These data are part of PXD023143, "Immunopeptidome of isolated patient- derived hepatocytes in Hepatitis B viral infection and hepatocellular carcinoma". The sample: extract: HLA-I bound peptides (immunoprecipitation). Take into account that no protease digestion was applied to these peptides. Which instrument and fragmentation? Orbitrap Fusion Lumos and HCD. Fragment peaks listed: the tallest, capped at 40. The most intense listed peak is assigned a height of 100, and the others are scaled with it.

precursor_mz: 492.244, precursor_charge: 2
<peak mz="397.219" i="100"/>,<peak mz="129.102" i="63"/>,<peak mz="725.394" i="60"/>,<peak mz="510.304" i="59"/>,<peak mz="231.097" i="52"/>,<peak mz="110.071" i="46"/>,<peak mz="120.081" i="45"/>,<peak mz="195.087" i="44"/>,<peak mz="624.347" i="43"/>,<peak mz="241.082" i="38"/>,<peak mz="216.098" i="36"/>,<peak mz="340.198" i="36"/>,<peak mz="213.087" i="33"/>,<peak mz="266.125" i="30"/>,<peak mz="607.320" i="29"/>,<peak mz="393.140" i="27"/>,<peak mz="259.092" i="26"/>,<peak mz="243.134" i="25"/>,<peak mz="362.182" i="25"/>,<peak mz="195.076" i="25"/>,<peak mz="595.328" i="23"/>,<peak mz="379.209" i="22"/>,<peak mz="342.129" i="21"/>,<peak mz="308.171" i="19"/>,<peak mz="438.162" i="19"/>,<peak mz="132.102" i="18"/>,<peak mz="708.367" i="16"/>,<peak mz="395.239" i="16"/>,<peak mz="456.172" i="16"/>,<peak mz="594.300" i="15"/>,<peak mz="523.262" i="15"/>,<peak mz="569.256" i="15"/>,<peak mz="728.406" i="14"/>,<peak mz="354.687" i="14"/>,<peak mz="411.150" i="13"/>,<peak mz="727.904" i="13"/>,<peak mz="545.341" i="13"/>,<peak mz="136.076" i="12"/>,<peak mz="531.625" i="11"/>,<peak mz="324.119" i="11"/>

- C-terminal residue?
  Leucine or isoleucine (L/I).

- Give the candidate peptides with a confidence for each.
  EETNLGHAL
Match confidence: 0.99

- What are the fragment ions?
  {"y1": 132.102, "y3": 340.198, "y4": 397.219, "y5": 510.304, "y6": 624.347, "y7": 725.394, "b2": 259.092, "y4-H2O": 379.209, "y6-NH3": 607.320, "y7-NH3": 708.367, "y7-NH3^2+": 354.687, "b2-H2O": 241.082, "b3-H2O": 342.129, "b4-H2O": 456.172, "b5-H2O": 569.256, "a2": 231.097, "int. GH": 195.087, "int. TN": 216.098, "int. GHA": 266.125, "int. LGH": 308.171, "H immonium": 110.071}

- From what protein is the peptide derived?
  Stabilin-2 (STAB2, Q8WWQ8), residues 536 to 544.

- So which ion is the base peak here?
  m/z 397.219 is labelled y4, which refers to the last 4 residues (GHAL), charge 1+.

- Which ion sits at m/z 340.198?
  Assignment for m/z 340.198: y3, i.e. the last 3 residues (HAL), charge 1+.

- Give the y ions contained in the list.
  y1, y3, y4, y5, y6 and y7.